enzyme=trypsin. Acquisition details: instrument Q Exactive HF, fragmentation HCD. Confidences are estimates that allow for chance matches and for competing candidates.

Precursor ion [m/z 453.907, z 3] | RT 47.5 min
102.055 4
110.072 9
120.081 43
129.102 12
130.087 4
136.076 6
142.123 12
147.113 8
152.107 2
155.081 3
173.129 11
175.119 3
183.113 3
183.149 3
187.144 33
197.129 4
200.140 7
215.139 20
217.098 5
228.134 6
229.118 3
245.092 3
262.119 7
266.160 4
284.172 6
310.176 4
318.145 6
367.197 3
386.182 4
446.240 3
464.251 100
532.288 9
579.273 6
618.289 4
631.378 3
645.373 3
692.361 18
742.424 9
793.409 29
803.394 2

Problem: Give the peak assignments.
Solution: y1 +K (147.113); y2 +H (284.172); y4 +TF (532.288); y5 +I (645.373); y6 +P (742.424); b2 +FN (262.119); b5 +LNE (618.289); y1-H2O (129.102); y1-NH3 (130.087); y2-H2O (266.160); b2-NH3 (245.092); internal-TFH (386.182); immonium E (102.055); immonium H (110.072); immonium F (120.081)

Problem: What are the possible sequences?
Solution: {"FNLNEPITFHK": "firm, 99%"}